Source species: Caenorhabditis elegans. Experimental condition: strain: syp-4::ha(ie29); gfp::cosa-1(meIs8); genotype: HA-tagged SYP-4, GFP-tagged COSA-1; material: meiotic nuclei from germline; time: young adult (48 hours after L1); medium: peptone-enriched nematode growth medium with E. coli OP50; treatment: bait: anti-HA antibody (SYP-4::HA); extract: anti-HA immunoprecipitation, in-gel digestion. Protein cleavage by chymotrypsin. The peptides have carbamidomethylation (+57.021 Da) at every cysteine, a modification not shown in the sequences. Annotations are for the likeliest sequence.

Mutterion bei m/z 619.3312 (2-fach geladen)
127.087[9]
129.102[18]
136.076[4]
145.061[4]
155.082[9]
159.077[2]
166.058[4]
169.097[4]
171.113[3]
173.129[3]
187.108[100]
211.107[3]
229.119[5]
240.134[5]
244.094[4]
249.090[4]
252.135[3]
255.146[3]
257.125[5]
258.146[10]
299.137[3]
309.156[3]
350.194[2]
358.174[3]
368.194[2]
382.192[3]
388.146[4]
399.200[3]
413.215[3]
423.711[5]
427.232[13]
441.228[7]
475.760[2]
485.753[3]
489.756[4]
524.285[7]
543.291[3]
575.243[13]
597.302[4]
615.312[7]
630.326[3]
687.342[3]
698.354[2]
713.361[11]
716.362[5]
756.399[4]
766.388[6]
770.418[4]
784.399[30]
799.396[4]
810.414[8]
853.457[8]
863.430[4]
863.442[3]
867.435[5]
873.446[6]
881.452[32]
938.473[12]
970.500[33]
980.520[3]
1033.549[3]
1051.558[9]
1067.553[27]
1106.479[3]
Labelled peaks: y2-H2O (169.097), b2 (171.113), y2 (187.108), y3-H2O (240.134), int. GPP (252.135), y3 (258.146), int. PGSG (299.137), int. GPPG (309.156), int. GTQA (358.174), y4-H2O (368.194), int. PGSGK (427.232), y11 2+ (485.753), int. PPGSGK (524.285), y9-NH3 (799.396), y10 (873.446), y11 (970.500), b11 (980.520), b12-H2O (1033.549), b12 (1051.558), y12 (1067.553)
Suggested sequence: IGPPGSGKGTQAPA
Confidence: 0.90
Formula: C53H88N16O18 | Error: +1.3 ppm | Matched intensity: 47% | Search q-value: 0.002 | Protein match: Adenylate kinase (let-754, P34346) | Position in protein: 32-45 | Specificity: one end was not made by the enzyme | Order not fixed by the main ion series: I1-G2, G5-Q11, P13-A14